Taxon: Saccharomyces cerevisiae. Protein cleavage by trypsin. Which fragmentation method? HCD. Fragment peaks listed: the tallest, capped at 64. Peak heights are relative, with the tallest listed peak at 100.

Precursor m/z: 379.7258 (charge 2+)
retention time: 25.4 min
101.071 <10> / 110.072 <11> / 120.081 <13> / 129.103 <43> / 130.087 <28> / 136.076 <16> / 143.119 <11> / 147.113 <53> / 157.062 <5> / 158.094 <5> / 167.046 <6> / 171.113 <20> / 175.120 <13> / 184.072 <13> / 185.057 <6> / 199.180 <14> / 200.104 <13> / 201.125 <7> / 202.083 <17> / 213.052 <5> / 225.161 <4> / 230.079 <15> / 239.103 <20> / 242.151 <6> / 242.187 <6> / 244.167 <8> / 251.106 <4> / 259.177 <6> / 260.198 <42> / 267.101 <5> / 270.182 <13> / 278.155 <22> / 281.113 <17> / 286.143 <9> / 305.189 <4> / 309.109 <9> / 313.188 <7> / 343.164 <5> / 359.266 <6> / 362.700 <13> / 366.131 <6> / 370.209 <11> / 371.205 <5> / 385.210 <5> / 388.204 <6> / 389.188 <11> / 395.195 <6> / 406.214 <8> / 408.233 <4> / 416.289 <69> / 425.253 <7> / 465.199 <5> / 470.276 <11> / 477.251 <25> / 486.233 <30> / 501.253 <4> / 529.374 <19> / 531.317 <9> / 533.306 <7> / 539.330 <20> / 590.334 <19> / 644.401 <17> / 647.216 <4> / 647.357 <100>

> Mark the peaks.
147.113 is y1, 260.198 is y2, 359.266 is y3, 416.289 is y4, 529.374 is y5, 644.401 is y6, 230.079 is b2, 343.164 is b3, 129.103 is y1-H2O, 130.087 is y1-NH3, 242.187 is y2-H2O, 213.052 is b2-NH3, 202.083 is a2, 270.182 is int LGV, 286.143 is int DLG, 385.210 is int DLGV

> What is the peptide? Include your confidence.
NDLGVLK, confident
Probably mixed in: IGLAQMK/2 at m/z 380.72, with 171.113 is b2, 278.155 is y2, 406.214 is y3, 477.251 is y4, 590.334 is y5, 647.357 is y6